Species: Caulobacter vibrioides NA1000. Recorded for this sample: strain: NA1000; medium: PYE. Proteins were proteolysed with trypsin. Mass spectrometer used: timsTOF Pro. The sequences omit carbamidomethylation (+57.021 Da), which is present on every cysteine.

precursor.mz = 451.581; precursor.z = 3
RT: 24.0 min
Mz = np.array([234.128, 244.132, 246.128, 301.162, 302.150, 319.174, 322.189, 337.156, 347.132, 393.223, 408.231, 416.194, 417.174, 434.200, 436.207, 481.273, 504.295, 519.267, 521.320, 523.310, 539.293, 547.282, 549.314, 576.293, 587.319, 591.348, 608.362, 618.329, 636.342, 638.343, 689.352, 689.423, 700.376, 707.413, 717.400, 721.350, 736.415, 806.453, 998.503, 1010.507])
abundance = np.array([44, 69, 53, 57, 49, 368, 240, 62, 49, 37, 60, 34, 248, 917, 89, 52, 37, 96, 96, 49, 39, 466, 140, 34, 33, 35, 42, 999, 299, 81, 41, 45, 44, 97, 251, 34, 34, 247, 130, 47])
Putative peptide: LHAAGVSVAIN[Deamidated]GSR, firm, 99%
Share of listed intensity explained: 77%
Backbone bonds with an ion: 8 of 13
Precursor neutral mass: 1351.721 Da
Matched peaks:
301.162 → y3-H2O
302.150 → y3-NH3
319.174 → y3
322.189 → b3
393.223 → b4
416.194 → y4-H2O
417.174 → y4-NH3
434.200 → y4
521.320 → a6
547.282 → y5
549.314 → b6
618.329 → y6
636.342 → b7
700.376 → y7-NH3
717.400 → y7
806.453 → b9